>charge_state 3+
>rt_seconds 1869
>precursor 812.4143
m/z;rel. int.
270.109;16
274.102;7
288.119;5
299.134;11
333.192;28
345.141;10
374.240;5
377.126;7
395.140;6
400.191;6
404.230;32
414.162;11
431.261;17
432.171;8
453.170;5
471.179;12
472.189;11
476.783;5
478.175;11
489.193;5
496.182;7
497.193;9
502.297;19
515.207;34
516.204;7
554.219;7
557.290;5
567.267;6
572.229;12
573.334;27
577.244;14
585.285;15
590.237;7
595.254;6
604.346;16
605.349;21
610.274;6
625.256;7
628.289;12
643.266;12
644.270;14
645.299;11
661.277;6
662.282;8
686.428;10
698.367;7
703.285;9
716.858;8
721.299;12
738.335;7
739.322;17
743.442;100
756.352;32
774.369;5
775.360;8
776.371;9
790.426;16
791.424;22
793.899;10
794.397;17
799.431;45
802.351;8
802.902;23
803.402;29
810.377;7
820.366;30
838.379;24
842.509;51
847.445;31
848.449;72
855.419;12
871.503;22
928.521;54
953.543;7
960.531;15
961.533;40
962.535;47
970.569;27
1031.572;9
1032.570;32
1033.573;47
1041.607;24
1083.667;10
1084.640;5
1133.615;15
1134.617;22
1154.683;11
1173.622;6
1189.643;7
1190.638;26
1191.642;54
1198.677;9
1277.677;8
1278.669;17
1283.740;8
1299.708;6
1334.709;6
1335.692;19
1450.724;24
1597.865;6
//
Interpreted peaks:
374.240,y4
431.261,y5
502.297,y6
573.334,y7
686.428,y8
743.442,y9
842.509,y10
970.569,y11
1083.667,y12
1198.677,y13
1299.708,y14
1597.865,y17
799.431,y17²⁺
395.140,b3
496.182,b4
595.254,b5
838.379,b8
953.543,y11-NH3
790.426,y17-H2O²⁺
961.533,y21-H2O²⁺
377.126,b3-H2O
478.175,b4-H2O
577.244,b5-H2O
721.299,b7-H2O
820.366,b8-H2O
810.377,a8
299.134,int(PSN)
515.207,int(PSNTD)
Sequence: C[+57.0215]SFTVSGVPSNTDLQVGLAAGGGLK - 99%
Elemental formula: C104H171N29O36S | Calculated monoisotopic mass: 2434.2162 Da | Mass error: +2.0 ppm | Matched intensity: 33% | Bond coverage: 15 of 24 | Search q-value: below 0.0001 | From protein: Uncharacterized protein (MXAN_7212, Q1CW98) | Position in protein: 90-114 | Taxon: Myxococcus xanthus | Precursor neutral mass: 2434.221 Da | Residues whose order the peaks leave open: C1-F3, S6-V8, P9-N11, G22-K25

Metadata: The sample originates from Myxococcus xanthus DK 1622. Experimental condition: strain: DK1622 background; material: cells. Proteolysis: trypsin. Data were collected with HCD fragmentation on Orbitrap Exploris 480.